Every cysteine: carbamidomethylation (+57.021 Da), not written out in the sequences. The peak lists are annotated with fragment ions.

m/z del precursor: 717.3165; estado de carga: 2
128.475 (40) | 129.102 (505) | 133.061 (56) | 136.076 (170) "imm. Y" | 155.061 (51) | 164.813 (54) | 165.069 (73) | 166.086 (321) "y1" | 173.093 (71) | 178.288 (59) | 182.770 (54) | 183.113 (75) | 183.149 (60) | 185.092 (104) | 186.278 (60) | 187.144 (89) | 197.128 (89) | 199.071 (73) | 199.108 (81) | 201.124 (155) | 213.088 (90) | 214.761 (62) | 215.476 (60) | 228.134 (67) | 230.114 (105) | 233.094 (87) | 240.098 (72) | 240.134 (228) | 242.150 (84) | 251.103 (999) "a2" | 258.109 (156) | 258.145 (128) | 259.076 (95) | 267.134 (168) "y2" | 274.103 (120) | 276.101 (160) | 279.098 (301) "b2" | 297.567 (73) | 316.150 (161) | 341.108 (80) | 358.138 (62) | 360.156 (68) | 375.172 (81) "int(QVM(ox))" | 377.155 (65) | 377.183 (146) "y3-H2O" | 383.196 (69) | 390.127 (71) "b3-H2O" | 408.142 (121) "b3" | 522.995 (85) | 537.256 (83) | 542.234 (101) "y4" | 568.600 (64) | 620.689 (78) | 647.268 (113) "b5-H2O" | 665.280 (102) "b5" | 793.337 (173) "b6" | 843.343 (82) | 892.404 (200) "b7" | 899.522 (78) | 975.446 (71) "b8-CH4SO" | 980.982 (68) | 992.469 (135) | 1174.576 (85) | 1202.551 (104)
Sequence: DYEKEQVM(ox)QTF
Match probability: 99%
Chemical formula: C62H92N14O23S
Calculated monoisotopic mass: 1432.6180 Da
Precursor error: +0.3 ppm
Source protein: Pre-mRNA-processing factor 19 (prp-19, Q10051)
Location: 237-247
Measured neutral mass: 1432.618 Da
Order not shown by the fragments: D1-Y2, K4-E5, M8-Q9

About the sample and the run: Species of origin: Caenorhabditis elegans. Experimental condition: strain: syp-4::ha(ie29); gfp::cosa-1(meIs8); genotype: HA-tagged SYP-4, GFP-tagged COSA-1; material: meiotic nuclei from germline; time: young adult (48 hours after L1); medium: peptone-enriched nematode growth medium with E. coli OP50; treatment: bait: anti-HA antibody (SYP-4::HA); extract: anti-HA immunoprecipitation, in-gel digestion. The sample was digested using chymotrypsin.